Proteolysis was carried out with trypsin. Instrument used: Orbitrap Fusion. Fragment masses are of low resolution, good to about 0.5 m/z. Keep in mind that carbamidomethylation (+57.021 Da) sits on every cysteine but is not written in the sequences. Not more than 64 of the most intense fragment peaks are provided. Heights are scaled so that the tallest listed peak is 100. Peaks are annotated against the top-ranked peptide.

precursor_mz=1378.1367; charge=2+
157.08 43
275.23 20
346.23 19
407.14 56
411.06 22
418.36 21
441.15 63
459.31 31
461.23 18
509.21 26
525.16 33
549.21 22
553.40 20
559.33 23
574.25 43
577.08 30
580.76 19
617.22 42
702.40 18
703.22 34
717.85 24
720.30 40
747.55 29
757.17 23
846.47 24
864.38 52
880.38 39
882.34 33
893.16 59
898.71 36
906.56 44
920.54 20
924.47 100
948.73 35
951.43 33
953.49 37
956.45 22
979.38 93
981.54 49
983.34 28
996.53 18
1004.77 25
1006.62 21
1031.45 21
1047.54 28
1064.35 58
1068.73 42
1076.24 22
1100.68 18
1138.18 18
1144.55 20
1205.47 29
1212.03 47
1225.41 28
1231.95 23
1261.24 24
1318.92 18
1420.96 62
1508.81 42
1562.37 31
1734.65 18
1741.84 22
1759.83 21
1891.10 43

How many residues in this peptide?
Residue count: 23.

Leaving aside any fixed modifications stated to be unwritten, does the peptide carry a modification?
None to report.

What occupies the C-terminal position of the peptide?
Lysine (K)

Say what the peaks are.
  275.23 y2
  346.23 y3
  459.31 y4
  702.40 y6
  924.47 y16++
  617.22 b5
  979.38 b8
  1205.47 b10
  717.85 b12++
  441.15 y4-H2O
  1759.83 y15-NH3
  951.43 a8

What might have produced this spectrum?
RMTVEQYAPEDNQAQEYDQLAQK [98%]

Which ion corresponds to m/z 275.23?
The peak at m/z 275.23 is assigned to y2, which represents the last 2 residues (QK), charge 1+.